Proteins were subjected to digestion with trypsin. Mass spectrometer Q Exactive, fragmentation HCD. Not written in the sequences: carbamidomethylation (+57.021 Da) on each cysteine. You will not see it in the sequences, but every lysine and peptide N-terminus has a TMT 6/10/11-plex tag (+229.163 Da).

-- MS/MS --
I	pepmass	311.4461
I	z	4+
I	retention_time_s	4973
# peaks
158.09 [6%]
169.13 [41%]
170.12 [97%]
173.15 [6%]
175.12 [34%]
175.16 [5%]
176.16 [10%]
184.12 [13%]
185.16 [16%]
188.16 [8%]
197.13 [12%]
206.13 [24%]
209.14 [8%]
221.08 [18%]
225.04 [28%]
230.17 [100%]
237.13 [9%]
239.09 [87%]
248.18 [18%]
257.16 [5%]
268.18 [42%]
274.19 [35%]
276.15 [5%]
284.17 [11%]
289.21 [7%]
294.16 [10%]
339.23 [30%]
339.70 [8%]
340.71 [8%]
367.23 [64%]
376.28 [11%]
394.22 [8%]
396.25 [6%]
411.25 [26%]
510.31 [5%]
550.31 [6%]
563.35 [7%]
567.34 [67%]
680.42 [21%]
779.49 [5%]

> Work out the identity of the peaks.
| m/z | ion |
|---|---|
| 175.12 | y1 |
| 274.19 | y2 |
| 411.25 | y3 |
| 206.13 | y3^2 |
| 510.31 | y4 |
| 567.34 | y5 |
| 284.17 | y5^2 |
| 680.42 | y6 |
| 340.71 | y6^2 |
| 779.49 | y7 |
| 367.23 | b1 |
| 184.12 | b1^2 |
| 563.35 | b3 |
| 158.09 | y1-NH3 |
| 257.16 | y2-NH3 |
| 394.22 | y3-NH3 |
| 550.31 | y5-NH3 |
| 339.23 | a1 |
| 169.13 | int(PV-CO) |
| 197.13 | int(PV) |
| 209.14 | int(VH-CO) |
| 237.13 | int(VH) |
| 294.16 | int(GVH) |
| 230.17 | whole tag |

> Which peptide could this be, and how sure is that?
- HPVIGVHVR, probability 99%

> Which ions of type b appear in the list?
b1 and b3.

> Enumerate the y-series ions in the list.
y1, y2, y3, y4, y5, y6 and y7.

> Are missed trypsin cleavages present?
Missed cleavages: none.

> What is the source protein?
Alpha-(1,6)-fucosyltransferase (FUT8, Q9BYC5), residues 357 to 365.